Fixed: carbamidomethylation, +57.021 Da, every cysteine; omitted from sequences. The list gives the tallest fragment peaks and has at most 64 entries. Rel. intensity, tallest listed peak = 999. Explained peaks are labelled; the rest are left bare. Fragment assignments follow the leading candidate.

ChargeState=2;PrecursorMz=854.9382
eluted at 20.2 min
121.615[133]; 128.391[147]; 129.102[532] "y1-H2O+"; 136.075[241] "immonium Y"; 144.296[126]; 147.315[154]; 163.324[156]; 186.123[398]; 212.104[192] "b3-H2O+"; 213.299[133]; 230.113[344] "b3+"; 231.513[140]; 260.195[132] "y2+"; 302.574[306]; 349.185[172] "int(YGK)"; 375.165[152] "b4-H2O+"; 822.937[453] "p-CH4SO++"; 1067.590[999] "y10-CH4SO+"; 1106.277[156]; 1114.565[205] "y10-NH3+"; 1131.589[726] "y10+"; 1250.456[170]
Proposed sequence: GATYGKPTNM(ox)GINQLK
Est. probability: 60%
Measured neutral mass: 1707.862 Da

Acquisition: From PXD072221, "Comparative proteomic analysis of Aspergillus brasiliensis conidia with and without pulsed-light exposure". The material is from Aspergillus brasiliensis CBS 101740. Proteins were digested with trypsin. Spectra from Q Exactive HF.